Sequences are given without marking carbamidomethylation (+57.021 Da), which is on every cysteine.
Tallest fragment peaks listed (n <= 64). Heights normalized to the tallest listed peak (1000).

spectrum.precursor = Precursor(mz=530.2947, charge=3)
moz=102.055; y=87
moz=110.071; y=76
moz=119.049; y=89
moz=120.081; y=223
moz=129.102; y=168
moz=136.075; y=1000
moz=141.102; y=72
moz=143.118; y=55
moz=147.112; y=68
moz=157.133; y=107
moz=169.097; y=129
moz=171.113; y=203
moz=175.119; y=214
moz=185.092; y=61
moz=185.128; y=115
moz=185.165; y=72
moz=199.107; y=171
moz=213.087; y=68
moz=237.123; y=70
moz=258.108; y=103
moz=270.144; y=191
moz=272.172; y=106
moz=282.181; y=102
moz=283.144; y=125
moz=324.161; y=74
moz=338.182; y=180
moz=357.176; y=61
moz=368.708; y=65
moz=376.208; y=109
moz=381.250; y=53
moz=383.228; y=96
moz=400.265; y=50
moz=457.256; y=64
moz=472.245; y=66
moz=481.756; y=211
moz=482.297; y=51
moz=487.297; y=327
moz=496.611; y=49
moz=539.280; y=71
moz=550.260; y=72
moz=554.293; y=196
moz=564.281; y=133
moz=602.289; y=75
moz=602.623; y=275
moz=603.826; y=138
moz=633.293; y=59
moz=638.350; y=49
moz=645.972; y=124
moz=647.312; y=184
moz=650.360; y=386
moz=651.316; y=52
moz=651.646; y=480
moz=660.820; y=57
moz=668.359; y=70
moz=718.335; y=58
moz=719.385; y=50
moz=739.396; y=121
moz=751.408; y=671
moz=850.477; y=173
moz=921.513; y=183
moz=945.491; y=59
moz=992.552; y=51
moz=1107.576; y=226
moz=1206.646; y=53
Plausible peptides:
- TPALVN[Deamidated]AAVTYSKPR - almost certain, 99%
Bonds covered: 14 of 14 | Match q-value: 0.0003 | Protein match: ATP synthase F(0) complex subunit g, mitochondrial (ATP5MG, O75964) | Location: 12-26 | Species: Homo sapiens
Labelled peaks: 175.119 -> y1; 272.172 -> y2; 400.265 -> y3; 487.297 -> y4; 650.360 -> y5; 751.408 -> y6; 376.208 -> y6²⁺; 850.477 -> y7; 921.513 -> y8; 992.552 -> y9; 1107.576 -> y10; 554.293 -> y10²⁺; 1206.646 -> y11; 603.826 -> y11²⁺; 496.611 -> y14³⁺; 199.107 -> b2; 270.144 -> b3; 383.228 -> b4; 482.297 -> b5; 668.359 -> b7; 739.396 -> b8; 171.113 -> a2; 141.102 -> int PA-CO; 157.133 -> int AL-CO; 169.097 -> int PA; 185.128 -> int AL; 258.108 -> int N[Deamidated]AA; 282.181 -> int PAL; 357.176 -> int VN[Deamidated]AA; 381.250 -> int PALV; 136.075 -> immonium Y

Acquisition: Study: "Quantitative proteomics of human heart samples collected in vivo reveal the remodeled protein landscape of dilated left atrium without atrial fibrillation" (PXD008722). Sampled organism(s): Homo sapiens. The sample: material: right atrium biopsy; clinical group: mitral valve regurgitation; fraction: 2. Proteolysis: trypsin. Instrument and fragmentation method: Q Exactive, HCD.